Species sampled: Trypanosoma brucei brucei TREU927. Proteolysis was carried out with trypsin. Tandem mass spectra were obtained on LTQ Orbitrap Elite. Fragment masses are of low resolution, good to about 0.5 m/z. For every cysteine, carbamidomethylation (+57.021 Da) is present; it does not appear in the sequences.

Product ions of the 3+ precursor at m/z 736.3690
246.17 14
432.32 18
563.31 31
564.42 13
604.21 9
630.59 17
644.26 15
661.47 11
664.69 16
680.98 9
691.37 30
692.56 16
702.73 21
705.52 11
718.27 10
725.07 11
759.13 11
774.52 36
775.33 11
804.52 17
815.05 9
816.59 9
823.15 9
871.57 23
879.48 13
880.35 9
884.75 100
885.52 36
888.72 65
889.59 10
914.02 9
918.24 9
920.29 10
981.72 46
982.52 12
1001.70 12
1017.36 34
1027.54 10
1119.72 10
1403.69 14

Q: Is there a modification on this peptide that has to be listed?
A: None to report.

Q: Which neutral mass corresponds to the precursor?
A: Neutral mass = 3 × (m/z − 1.00728) = 2206.085 Da.

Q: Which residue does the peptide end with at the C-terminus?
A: Arginine (R).

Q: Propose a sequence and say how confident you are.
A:
* QYQQLLNLSDAELQMWAR 0.99

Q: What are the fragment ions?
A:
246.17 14 y2
432.32 18 y3
563.31 31 y4
564.42 13 y4 iso1
604.21 9 y10 2+
630.59 17 none
644.26 15 b5-NH3
661.47 11 b5
664.69 16 none
680.98 9 none
691.37 30 y5
692.56 16 y5 iso1
702.73 21 b12 2+
705.52 11 none
718.27 10 none
725.07 11 none
759.13 11 b13 2+
774.52 36 b6
775.33 11 b6 iso1
804.52 17 y6
815.05 9 none
816.59 9 none
823.15 9 b14 2+
871.57 23 b7-NH3
879.48 13 b15-H2O 2+
880.35 9 none
884.75 100 none
885.52 36 none
888.72 65 b15 2+ or b7
889.59 10 none
914.02 9 none
918.24 9 none
920.29 10 none
981.72 46 b16 2+
982.52 12 none
1001.70 12 b8
1017.36 34 b17 2+
1027.54 10 none
1119.72 10 y9
1403.69 14 b12

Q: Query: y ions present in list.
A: y2, y3, y4, y5, y6, y9 and y10.